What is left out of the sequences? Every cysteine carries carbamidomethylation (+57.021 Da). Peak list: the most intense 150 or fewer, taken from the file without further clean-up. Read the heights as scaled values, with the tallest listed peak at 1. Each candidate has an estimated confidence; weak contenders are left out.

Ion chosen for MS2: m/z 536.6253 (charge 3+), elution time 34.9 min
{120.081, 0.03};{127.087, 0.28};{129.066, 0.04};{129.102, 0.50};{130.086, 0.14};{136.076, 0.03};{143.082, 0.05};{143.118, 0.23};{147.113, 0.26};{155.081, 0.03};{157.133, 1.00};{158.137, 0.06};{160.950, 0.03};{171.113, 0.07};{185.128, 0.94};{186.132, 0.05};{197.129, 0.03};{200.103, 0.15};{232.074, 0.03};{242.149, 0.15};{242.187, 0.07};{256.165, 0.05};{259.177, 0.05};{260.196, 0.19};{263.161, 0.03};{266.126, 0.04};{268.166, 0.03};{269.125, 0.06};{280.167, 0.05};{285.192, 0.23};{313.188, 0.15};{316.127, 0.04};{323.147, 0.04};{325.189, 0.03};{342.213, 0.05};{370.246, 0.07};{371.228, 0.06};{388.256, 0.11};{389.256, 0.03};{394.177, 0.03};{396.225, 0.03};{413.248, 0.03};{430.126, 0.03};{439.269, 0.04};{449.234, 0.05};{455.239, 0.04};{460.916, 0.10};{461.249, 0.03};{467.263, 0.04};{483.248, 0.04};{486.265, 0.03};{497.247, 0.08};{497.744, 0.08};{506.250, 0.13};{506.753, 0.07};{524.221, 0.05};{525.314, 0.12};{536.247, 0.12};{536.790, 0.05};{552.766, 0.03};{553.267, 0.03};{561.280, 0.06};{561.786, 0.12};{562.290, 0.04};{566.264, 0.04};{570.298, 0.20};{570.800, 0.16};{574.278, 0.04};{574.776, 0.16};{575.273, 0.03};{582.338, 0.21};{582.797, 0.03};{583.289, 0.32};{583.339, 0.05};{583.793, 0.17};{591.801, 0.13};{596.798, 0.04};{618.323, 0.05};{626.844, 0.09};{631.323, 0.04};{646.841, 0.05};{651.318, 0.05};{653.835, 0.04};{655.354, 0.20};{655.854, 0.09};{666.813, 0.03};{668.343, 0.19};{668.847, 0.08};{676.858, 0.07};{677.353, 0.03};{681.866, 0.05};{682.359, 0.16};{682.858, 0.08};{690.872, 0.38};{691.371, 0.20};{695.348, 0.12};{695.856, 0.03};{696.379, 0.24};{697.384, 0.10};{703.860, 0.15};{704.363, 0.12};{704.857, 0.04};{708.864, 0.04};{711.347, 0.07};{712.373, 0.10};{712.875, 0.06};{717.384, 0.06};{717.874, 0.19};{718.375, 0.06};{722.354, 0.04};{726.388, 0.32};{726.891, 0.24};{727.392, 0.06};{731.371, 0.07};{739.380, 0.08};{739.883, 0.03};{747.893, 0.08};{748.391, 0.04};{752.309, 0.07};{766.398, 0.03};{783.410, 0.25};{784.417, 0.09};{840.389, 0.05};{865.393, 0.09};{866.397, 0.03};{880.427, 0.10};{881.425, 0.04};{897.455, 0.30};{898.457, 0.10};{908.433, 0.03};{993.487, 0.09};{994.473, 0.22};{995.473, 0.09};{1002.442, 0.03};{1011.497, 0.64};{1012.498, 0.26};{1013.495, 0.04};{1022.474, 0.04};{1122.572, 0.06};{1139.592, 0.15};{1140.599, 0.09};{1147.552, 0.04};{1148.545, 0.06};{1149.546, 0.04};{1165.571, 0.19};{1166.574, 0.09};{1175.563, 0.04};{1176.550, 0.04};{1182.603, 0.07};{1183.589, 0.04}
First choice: IAAGIK[Carbamyl]NNSNGHQLK (confidence 0.80); or [Carbamyl]-IAAGIKNNSNGHQLK (confidence 0.05)
Neutral mass: 1606.854 Da
What each peak is for the leading candidate: y1 (147.113), y2 (260.196), y3 (388.256), y4 (525.314), y4++ (263.161), y5 (582.338), y6 (696.379), y7 (783.410), y8 (897.455), y8++ (449.234), y9 (1011.497), y9++ (506.250), y10 (1182.603), y10++ (591.801), y12++ (676.858), y13++ (712.373), y14++ (747.893), b2 (185.128), b3 (256.165), b4 (313.188), y1-H2O (129.102), y1-NH3 (130.086), y2-H2O (242.187), y3-H2O (370.246), y3-NH3 (371.228), y8-NH3 (880.427), y9-H2O (993.487), y9-NH3 (994.473), y9-H2O++ (497.247), y10-NH3 (1165.571), y10-H2O++ (582.797), y10-NH3++ (583.289), y12-NH3++ (668.343), y13-NH3++ (703.860), y14-NH3++ (739.380), a2 (157.133), a4 (285.192), int. AG (129.066), int. AA (143.082), int. GI-CO (143.118), int. GI (171.113), int. AAG (200.103), int. QL (242.149), int. HQ (266.126), int. NNS (316.127), int. GHQ (323.147), int. GIK[Carbamyl] (342.213), int. AGIK[Carbamyl] (413.248), a2 M+1 (158.137), b2 M+1 (186.132), y3 M+1 (389.256), y9-H2O++ M+1 (497.744), y9++ M+1 (506.753), y5 M+1 (583.339), y10-NH3++ M+1 (583.793), y12-NH3++ M+1 (668.847), y12++ M+1 (677.353), y6 M+1 (697.384), y13-NH3++ M+1 (704.363), y13++ M+1 (712.875), y14-NH3++ M+1 (739.883), y14++ M+1 (748.391), y7 M+1 (784.417), y8-NH3 M+1 (881.425), y8 M+1 (898.457), y9-NH3 M+1 (995.473), y9 M+1 (1012.498), y9 M+2 (1013.495), y10-NH3 M+1 (1166.574)

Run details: Peptides were generated by digestion with trypsin. Which instrument and fragmentation? Orbitrap Exploris 480 and HCD.